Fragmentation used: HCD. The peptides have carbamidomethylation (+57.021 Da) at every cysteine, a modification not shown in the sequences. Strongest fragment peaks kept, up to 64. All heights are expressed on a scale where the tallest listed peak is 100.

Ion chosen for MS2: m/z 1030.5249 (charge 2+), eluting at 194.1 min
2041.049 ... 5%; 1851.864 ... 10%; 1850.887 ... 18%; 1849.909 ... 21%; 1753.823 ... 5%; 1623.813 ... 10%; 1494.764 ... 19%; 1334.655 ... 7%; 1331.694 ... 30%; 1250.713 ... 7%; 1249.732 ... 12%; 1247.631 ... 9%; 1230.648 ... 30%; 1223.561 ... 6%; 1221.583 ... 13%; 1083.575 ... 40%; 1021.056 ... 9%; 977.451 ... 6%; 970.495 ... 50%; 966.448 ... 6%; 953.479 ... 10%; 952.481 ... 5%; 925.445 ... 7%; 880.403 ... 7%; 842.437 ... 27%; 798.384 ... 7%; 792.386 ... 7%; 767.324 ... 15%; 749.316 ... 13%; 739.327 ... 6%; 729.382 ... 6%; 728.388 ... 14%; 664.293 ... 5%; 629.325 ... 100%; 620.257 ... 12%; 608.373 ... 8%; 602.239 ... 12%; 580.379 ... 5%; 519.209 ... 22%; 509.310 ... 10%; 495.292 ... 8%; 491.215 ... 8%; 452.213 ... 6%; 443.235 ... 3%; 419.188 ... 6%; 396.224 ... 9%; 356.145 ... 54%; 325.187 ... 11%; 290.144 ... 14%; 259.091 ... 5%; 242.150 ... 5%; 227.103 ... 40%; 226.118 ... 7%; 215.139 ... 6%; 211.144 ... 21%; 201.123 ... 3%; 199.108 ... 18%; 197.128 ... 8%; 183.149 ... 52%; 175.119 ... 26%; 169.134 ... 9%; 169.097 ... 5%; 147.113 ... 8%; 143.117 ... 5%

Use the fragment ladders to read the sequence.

Converting the precursor at m/z 1030.5249 (2+) to neutral mass gives 2059.035 Da.

Reading the y ions from the C-terminus, with water plus a proton (19.018) as the start:
y1 175.119: +156.101 = R
y2 290.144: +115.025 = D
y3 419.188: +129.044 = E
y5 629.325: +210.137 = a gap that may be L/I + P (this step gives no order)
y6 728.388: +99.063 = V
y7 842.437: +114.049 = N
y8 970.495: +128.058 = Q
y9 1083.575: +113.080 = L/I
y10 1230.648: +147.073 = F
y11 1331.694: +101.046 = T
y12 1494.764: +163.070 = Y
y13 1623.813: +129.049 = E
y15 1849.909: +226.096 = a gap that may be E + P (this step gives no order)
Remaining mass between the last y ion and MH+: 210.13 = a gap that may be L/I + P (this step gives no order)

Reading the b ions from the N-terminus, with a proton (1.007) as the start:
b2 211.144: +210.137 = a gap that may be L/I + P (this step gives no order)
b(n) 977.451: +766.307 = a gap, not read here

Result: <gap 210.137><gap 226.096>EYTFLQNV<gap 210.137>EDR, incomplete where a mass is shown. Mass does not tell L from I, so L stands for either.

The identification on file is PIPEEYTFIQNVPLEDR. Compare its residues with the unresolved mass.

210.137: PI, 210.137 by calculation
226.096: PE, 226.095 by calculation
210.137: PL, 210.137 by calculation
Peptide mass: 2059.026 Da (calculated).

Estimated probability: 99%
Fragment ions: y(1) at 175.12 | y(2) at 290.14 | y(3) at 419.19 | y(5) at 629.33 | y(6) at 728.39 | y(7) at 842.44 | y(8) at 970.50 | y(9) at 1083.58 | y(10) at 1230.65 | y(11) at 1331.69 | y(12) at 1494.76 | y(13) at 1623.81 | y(15) at 1849.91 | y(15) 2+ at 925.45 | b(2) at 211.14 | b(8) at 977.45 | y(8)-H2O at 952.48 | y(8)-NH3 at 953.48 | a(2) at 183.15 | int. VP-CO at 169.13 | int. VP at 197.13 | int. PE-CO at 199.11 | int. PE at 227.10 | int. IQ at 242.15 | int. EE at 259.09 | int. PEE at 356.15 | int. PEEY at 519.21 | int. PEEYT at 620.26 | int. PEEYTF at 767.32